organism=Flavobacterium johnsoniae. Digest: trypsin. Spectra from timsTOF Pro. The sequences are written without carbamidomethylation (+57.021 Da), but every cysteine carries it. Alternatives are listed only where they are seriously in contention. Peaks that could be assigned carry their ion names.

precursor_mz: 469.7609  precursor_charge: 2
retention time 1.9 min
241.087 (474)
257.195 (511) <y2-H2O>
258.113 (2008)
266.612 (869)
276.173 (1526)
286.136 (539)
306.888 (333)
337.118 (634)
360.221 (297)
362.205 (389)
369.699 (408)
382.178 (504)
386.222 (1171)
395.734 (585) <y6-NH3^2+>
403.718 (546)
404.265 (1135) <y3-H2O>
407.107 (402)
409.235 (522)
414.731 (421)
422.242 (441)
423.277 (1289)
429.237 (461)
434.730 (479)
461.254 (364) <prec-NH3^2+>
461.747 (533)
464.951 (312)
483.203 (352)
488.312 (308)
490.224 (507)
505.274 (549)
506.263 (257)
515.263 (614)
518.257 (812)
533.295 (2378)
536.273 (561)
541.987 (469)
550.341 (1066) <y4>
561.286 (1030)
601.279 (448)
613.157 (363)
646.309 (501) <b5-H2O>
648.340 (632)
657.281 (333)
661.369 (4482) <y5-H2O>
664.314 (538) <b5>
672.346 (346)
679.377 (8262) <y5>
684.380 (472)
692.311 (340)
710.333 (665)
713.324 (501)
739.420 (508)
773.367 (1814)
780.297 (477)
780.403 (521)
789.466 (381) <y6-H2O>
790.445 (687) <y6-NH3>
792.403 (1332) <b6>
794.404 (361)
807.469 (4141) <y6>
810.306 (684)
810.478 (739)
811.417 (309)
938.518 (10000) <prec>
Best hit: MKEQFKK
Conf.: fairly confident, 95%
Mods: none
Error: +1.8 ppm
Bond coverage: 5 of 6
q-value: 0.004
Observed mass: 937.507 Da
Order not fixed by the main ion series: Q4-F5